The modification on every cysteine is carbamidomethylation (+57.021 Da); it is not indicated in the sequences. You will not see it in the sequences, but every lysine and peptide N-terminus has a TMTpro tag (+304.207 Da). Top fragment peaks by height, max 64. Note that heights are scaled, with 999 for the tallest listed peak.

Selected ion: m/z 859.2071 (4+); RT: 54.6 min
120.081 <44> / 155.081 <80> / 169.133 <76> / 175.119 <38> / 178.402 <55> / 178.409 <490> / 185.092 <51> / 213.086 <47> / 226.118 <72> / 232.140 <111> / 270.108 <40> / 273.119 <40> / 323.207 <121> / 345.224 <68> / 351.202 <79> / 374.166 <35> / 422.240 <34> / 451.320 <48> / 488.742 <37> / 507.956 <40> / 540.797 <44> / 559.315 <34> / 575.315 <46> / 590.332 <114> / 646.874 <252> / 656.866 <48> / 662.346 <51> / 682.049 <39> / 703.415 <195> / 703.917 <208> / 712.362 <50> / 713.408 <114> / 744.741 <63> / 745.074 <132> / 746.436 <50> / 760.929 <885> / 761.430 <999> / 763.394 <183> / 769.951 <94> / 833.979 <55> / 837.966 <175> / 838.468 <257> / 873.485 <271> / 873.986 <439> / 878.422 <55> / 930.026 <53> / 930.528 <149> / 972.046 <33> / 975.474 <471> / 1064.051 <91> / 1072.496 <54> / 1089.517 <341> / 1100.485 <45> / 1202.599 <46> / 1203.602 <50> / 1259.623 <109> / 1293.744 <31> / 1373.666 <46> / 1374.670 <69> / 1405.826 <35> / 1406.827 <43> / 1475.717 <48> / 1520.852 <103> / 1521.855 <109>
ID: HRPGAQEVLIDPGALTTNGINPDTSTEIGR [0.99]
Modified residues: only the fixed ones | Calculated mass: 3432.7922 Da | Precursor mass error: +2.1 ppm | Explained intensity: 78% | Cleavages seen: 20 of 29 | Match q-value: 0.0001 | Protein match: Trafficking protein particle complex subunit 9 (TRAPPC9, Q96Q05) | Protein positions: 284-313 | Protein's organism: Homo sapiens
Peak labels:
120.081 <44> "none" / 155.081 <80> "internal-PG" / 169.133 <76> "none" / 175.119 <38> "y1" / 178.402 <55> "none" / 178.409 <490> "none" / 185.092 <51> "internal-DP-CO" / 213.086 <47> "internal-DP" / 226.118 <72> "internal-PGA" / 232.140 <111> "y2" / 270.108 <40> "internal-DPG" / 273.119 <40> "internal-TNG" / 323.207 <121> "none" / 345.224 <68> "y3" / 351.202 <79> "none" / 374.166 <35> "internal-TTNG" / 422.240 <34> "none" / 451.320 <48> "none" / 488.742 <37> "none" / 507.956 <40> "none" / 540.797 <44> "b7++" / 559.315 <34> "none" / 575.315 <46> "y5" / 590.332 <114> "b8++" / 646.874 <252> "b9++" / 656.866 <48> "none" / 662.346 <51> "y6" / 682.049 <39> "none" / 703.415 <195> "b10++" / 703.917 <208> "b10++ 13C" / 712.362 <50> "none" / 713.408 <114> "none" / 744.741 <63> "b19+++" / 745.074 <132> "b19+++ 13C" / 746.436 <50> "none" / 760.929 <885> "b11++" / 761.430 <999> "b11++ 13C" / 763.394 <183> "y7" / 769.951 <94> "none" / 833.979 <55> "none" / 837.966 <175> "b13++" / 838.468 <257> "b13++ 13C" / 873.485 <271> "b14++" / 873.986 <439> "b14++ 13C" / 878.422 <55> "y8" / 930.026 <53> "b15++" / 930.528 <149> "none" / 972.046 <33> "b16-NH3++" / 975.474 <471> "y9" / 1064.051 <91> "none" / 1072.496 <54> "y10-NH3" / 1089.517 <341> "y10" / 1100.485 <45> "none" / 1202.599 <46> "y11" / 1203.602 <50> "y11 13C" / 1259.623 <109> "y12" / 1293.744 <31> "none" / 1373.666 <46> "y13" / 1374.670 <69> "y13 13C" / 1405.826 <35> "b10" / 1406.827 <43> "b10 13C" / 1475.717 <48> "none" / 1520.852 <103> "b11" / 1521.855 <109> "b11 13C"

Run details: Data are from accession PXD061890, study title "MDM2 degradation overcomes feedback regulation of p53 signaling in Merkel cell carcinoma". The sample originates from Homo sapiens. Cleavage enzyme: trypsin. Instrument: Orbitrap Fusion Lumos (fragmentation by HCD).